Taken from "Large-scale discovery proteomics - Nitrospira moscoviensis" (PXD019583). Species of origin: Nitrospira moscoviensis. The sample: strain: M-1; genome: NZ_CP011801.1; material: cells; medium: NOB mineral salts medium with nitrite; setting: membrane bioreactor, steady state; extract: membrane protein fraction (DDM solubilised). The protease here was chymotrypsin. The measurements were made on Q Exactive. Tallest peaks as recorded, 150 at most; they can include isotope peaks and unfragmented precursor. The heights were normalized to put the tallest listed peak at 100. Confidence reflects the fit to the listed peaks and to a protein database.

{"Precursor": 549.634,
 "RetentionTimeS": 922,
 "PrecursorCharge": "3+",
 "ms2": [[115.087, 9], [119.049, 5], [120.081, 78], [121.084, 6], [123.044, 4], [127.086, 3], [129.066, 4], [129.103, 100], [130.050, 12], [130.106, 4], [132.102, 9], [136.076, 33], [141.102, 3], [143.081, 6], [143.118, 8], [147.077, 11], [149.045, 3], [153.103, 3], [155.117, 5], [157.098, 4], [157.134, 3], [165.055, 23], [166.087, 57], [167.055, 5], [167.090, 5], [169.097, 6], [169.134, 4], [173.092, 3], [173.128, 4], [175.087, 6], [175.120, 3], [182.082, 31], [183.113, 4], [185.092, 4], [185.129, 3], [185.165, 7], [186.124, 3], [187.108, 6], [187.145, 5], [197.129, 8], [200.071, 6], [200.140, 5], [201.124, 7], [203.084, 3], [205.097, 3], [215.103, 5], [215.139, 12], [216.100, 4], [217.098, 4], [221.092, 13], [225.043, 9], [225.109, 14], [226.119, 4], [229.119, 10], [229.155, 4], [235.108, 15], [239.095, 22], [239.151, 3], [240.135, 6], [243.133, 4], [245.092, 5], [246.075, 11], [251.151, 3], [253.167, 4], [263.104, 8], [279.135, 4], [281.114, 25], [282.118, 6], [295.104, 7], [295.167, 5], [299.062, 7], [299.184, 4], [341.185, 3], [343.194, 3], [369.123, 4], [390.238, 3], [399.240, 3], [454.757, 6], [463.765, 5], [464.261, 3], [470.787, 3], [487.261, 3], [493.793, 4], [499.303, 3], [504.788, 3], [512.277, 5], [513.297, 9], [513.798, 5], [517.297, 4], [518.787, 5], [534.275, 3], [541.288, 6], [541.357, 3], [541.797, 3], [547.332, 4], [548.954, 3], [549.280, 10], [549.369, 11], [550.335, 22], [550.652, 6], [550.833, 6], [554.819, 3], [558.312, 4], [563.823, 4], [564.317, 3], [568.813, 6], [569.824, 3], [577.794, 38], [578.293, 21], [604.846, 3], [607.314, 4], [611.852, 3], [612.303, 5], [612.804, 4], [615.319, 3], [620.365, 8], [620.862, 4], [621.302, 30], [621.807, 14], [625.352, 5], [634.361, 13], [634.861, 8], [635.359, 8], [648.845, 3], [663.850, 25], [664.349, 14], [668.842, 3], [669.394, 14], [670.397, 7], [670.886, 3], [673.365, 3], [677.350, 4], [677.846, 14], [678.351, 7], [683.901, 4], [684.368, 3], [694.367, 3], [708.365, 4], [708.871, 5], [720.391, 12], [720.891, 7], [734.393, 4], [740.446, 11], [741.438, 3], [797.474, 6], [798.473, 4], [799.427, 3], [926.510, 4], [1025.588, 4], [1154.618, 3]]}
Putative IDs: {"AARQNKKEVEIVDF": 0.99}
PTMs: none
Theoretical neutral mass: 1645.8788 Da
Explained intensity: 25%
Bond coverage: 10 of 13
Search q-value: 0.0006
Protein match: ATP-dependent zinc metalloprotease FtsH (ftsH, A0A0K2GB75)
Protein's organism: Nitrospira moscoviensis
Order taken from the database: Q4-N5
Identified fragments: a2 (115.087), immonium F (120.081), immonium F iso1 (121.084), b2 (143.081), y1 (166.087), y1 iso1 (167.090), y2-H2O (263.104), y2 (281.114), y2 iso1 (282.118), b3 (299.184), b7-H2O++ (390.238), b7++ (399.240), b8-H2O++ (454.757), b8++ (463.765), internal QNKK (499.303), b9-NH3++ (504.788), b9++ (513.297), b9++ iso1 (513.798), b5 (541.288), b10-H2O++ (568.813), b11-H2O++ (625.352), b11++ (634.361), b11++ iso1 (634.861), b11++ iso2 (635.359), b12++ (683.901), b7 (797.474), b7 iso1 (798.473), b8 (926.510), b9 (1025.588), b10 (1154.618)